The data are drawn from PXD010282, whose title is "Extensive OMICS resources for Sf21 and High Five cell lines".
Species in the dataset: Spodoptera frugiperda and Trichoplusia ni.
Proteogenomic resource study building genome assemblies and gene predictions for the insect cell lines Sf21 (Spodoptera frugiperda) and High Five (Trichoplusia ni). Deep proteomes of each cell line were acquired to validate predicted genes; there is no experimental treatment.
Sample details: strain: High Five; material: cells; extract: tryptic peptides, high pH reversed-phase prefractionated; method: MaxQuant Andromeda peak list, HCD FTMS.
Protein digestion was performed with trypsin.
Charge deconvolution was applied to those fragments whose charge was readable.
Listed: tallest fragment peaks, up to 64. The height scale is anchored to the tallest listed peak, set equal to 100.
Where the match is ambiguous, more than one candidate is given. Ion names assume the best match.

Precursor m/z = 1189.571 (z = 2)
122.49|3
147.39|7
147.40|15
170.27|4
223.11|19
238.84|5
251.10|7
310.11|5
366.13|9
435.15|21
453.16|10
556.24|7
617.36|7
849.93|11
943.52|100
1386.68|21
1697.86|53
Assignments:
mz,ion
617.36,y5
943.52,y8
1386.68,y12
1697.86,y15
251.10,b2
366.13,b3
453.16,b4
435.15,b4-H2O
223.11,a2
556.24,int PTQND
Putative peptide: SYDSIDPTIDDNVPTQNDIKK - very likely, 90%
Mods: none
From protein: DnaJ homolog subfamily C member 2 (LOC113502036, A0A7E5WEU6)
Protein positions: 146-166